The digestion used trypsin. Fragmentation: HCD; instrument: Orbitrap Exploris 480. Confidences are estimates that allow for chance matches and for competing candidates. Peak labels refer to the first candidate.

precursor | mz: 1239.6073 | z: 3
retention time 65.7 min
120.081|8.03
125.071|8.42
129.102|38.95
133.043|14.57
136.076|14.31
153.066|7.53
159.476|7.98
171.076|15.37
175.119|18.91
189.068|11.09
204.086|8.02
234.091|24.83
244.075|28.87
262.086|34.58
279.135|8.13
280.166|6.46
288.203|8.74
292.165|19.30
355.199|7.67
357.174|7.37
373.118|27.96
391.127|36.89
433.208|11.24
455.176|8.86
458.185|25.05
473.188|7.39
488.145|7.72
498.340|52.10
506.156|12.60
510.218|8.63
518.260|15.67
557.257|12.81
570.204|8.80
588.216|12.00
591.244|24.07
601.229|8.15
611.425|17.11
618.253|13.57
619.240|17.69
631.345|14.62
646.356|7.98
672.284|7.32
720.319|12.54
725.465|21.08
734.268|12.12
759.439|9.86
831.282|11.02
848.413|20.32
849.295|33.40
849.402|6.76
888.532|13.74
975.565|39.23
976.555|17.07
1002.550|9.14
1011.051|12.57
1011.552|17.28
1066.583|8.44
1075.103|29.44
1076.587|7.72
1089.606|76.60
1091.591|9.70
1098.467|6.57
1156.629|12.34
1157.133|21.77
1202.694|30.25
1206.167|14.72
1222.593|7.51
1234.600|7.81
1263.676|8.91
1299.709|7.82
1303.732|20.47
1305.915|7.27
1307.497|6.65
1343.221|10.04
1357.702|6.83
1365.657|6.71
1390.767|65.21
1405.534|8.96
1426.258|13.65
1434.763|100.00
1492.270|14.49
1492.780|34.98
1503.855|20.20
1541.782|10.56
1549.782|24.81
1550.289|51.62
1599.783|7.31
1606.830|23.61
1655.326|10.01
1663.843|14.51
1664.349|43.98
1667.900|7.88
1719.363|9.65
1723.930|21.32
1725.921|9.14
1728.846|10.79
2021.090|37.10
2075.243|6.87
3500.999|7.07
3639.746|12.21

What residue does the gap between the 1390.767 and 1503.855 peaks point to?
The residue mass of leucine or isoleucine (L/I) is 113.084, which matches the gap of 113.088.

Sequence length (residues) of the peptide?
33 residues long.

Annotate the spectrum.
y1 +R 175.119, y2 +L 288.203, y4 +PI 498.340, y5 +L 611.425, y6 +N 725.465, y7 +Y 888.532, y8 +S 975.565, y9 +N 1089.606, y10 +L 1202.694, y11 +T 1303.732, y12 +S 1390.767, y13 +I 1503.855, y15 +GY 1723.930, y18 +PSL 2021.090, y18^2 1011.051, y19^2 +K 1075.103, y20^2 +Y 1156.629, y21^2 +V 1206.167, y22^2 +D 1263.676, y26^2 1434.763, y27^2 +D 1492.270, y28^2 +D 1549.782, y30^2 +N(deam)L 1663.843, b2 +C(cam)T 262.086, b3 +E 391.127, b4 +N(deam) 506.156, b5 +L 619.240, b6 +D 734.268, b7 +D 849.295, b13 1405.534, y18-17^2 1002.550, y19-17^2 1066.583, y26-17^2 1426.258, y30-17^2 1655.326, y31-18^2 1719.363, b2-18 244.075, b3-18 373.118, b4-18 488.145, b5-18 601.229, b7-18 831.282, b20-18^2 1098.467, a1 133.043, a2 234.091, a5 591.244, internal YK 292.165, internal PSLG 355.199, internal PSSAD 458.185, internal EN(deam)LD 473.188, internal PSLGY 518.260, internal PSSADV 557.257, internal PSLGYI 631.345, imm. Y 136.076, y18^2 M+1 1011.552, y20^2 M+1 1157.133, y27^2 M+1 1492.780, y28^2 M+1 1550.289, y30^2 M+1 1664.349

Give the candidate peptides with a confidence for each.
* C(cam)TEN(deam)LDDPSSADVYKPSLGYISTLNSYNLPILR (confidence 98%)

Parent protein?
Cruciferin CRU4 (CRU4, P33522, Brassica napus), residues 287 to 319 (shared; other genes: 5).

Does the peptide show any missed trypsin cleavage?
Missed cleavages: none.

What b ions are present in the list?
b2, b3, b4, b5, b6, b7 and b13.